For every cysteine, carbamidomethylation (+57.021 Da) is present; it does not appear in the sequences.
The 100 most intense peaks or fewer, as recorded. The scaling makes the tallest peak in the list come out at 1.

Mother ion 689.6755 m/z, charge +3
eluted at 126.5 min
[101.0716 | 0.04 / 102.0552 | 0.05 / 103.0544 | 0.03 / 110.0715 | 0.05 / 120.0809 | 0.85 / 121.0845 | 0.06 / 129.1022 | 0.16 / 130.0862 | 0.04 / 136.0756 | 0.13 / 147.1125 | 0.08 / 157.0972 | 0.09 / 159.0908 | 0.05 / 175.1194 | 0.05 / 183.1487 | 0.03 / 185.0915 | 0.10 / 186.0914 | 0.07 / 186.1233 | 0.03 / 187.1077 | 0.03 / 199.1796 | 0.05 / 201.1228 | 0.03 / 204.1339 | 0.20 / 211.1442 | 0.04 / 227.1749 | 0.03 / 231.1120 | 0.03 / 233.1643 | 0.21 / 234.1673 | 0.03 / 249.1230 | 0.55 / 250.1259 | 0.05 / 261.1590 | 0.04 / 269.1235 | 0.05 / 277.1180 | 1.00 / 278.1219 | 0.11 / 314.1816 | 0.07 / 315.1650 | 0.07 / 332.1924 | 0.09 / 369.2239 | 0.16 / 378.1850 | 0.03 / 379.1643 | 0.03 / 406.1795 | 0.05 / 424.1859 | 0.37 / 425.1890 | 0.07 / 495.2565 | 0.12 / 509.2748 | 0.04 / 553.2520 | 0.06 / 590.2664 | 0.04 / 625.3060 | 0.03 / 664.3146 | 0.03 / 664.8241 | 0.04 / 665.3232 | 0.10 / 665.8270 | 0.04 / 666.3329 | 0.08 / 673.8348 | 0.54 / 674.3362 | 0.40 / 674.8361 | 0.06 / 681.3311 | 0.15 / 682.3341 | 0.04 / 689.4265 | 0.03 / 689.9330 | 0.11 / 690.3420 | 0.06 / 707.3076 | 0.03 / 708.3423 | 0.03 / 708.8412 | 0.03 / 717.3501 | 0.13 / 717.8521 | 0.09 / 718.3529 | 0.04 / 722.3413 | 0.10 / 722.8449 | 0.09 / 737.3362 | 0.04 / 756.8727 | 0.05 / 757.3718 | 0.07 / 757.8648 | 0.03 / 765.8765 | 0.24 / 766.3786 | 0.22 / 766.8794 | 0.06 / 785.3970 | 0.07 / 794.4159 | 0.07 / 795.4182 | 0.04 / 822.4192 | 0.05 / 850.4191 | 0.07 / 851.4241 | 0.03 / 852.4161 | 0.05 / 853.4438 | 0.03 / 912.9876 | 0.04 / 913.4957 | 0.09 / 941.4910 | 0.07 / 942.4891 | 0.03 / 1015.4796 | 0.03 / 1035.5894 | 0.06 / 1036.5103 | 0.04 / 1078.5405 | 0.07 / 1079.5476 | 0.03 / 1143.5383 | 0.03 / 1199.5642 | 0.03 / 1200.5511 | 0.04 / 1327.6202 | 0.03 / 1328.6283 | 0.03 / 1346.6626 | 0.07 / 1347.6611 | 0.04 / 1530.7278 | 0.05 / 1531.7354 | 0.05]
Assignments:
ion	m/z
y1+ +K	147.1125
y2+ +G	204.1339
y3+ +Q	332.1924
y4+ +Y	495.2565
y5+ +W	681.3311
y6+ +I	794.4159
y7+ +F	941.4910
y8+ +H	1078.5405
y10++ +GN	625.3060
y11+ +P	1346.6626
y11++	673.8348
y12++ +S	717.3501
y13++ +P	765.8765
y14++ +I	822.4192
b2+ +FE	277.1180
b3+ +F	424.1859
y1-H2O+	129.1022
y1-NH3+	130.0862
y2-H2O+	186.1233
y2-NH3+	187.1077
y3-H2O+	314.1816
y3-NH3+	315.1650
y11-NH3++	665.3232
y12-H2O++	708.3423
y12-NH3++	708.8412
y13-H2O++	756.8727
b3-H2O+	406.1795
a2+	249.1230
internal PS-CO	157.0972
internal IP-CO	183.1487
internal PS	185.0915
internal IP	211.1442
internal FI-CO	233.1643
internal FI	261.1590
internal PGN	269.1235
internal PGNHF	553.2520
internal PSPGNH	590.2664
internal PGNHFI	666.3329
immonium Q	101.0716
immonium E	102.0552
immonium H	110.0715
immonium F	120.0809
immonium Y	136.0756
immonium W	159.0908
immonium F isotope	121.0845
internal FI-CO isotope	234.1673
a2+ isotope	250.1259
b2+ isotope	278.1219
b3+ isotope	425.1890
y11-NH3++ isotope	665.8270
y11++ isotope	674.3362
y11++ 2nd isotope	674.8361
y5+ isotope	682.3341
y12++ isotope	717.8521
y12++ 2nd isotope	718.3529
y13-H2O++ isotope	757.3718
y13++ isotope	766.3786
y13++ 2nd isotope	766.8794
y6+ isotope	795.4182
y7+ isotope	942.4891
y8+ isotope	1079.5476
y11+ isotope	1347.6611
Peptide candidates:
1. FEFIPSPGNHFIWYQGK (prob. 99%)
PTMs: none | Error: -0.2 ppm | Share of listed intensity explained: 81% | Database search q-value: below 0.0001 | Protein: Mitochondrial chaperone BCS1 (Bcs1l, Q9CZP5) | Protein's organism: Mus musculus | Precursor neutral mass: 2066.005 Da | Order not fixed by the main ion series: F1-E2, G8-N9

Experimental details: Origin (species): Mus musculus. Recorded for this sample: genotype: wild type; material: bladder; extract: integral membrane fraction (carbonate-extracted); time: adult. Digestion of the proteins employed trypsin.